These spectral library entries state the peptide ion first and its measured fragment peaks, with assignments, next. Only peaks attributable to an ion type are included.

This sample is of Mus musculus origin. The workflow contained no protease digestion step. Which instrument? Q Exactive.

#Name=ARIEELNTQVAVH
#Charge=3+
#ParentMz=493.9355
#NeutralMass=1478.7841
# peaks
101.07;21 (imm. Q),
102.06;24 (imm. E),
110.07;58 (imm. H),
156.08;100 (y1),
255.14;23 (y2),
326.18;22 (y3),
425.25;28 (y4),
442.28;17 (a4),
470.27;27 (b4),
536.28;17 (y5-NH3),
571.32;21 (a5),
599.31;94 (b5),
654.35;12 (y6),
684.40;11 (a6),
712.40;34 (b6),
826.43;37 (b7)
Match confidence: almost certain

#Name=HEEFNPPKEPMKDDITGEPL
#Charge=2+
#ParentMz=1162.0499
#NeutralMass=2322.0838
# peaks
110.07;9 (imm. H),
229.15;16 (y2),
239.11;2 (a2),
249.10;3 (b2-H2O),
267.11;12 (b2),
323.21;3 (int. PPK),
378.14;6 (b3-H2O),
396.15;5 (b3),
515.22;2 (a4),
543.22;5 (b4),
629.26;3 (a5),
640.23;2 (b5-NH3),
657.26;26 (b5),
700.33;2 (int. PMKDDI),
754.31;3 (b6),
979.46;3 (b8),
1047.97;2 (b18²⁺),
1090.49;7 (b9-H2O),
1108.50;4 (b9),
1215.59;4 (y11),
1569.77;2 (y14),
1666.83;11 (y15),
1694.75;6 (b14),
1890.86;3 (b16-H2O),
1908.86;6 (b16),
1947.86;2 (b17-H2O),
1965.89;4 (b17),
2066.95;8 (a18),
2076.92;11 (b18-H2O),
2094.93;69 (b18),
2192.00;2 (b19),
2323.08;100 (parent)
Match confidence: almost certain